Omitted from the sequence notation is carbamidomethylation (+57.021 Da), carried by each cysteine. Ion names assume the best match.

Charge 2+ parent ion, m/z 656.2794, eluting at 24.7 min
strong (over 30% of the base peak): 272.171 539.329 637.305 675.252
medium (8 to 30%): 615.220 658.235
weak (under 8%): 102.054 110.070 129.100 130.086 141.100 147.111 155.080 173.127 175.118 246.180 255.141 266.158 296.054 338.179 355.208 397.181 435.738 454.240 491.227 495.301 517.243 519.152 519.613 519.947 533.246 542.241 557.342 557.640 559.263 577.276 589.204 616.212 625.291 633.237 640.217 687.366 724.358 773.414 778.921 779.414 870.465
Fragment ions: no assignments
Top hit: unassigned
Precursor neutral mass: 1310.544 Da

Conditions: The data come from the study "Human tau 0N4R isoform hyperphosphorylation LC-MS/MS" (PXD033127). Species sampled: Homo sapiens. Conditions of this sample: material: recombinant tau 0N4R protein; genotype: wild type tau; treatment: PKA then SAPK4 phosphorylation. The protein sample was treated with trypsin for digestion. The mass spectrometer was Q Exactive.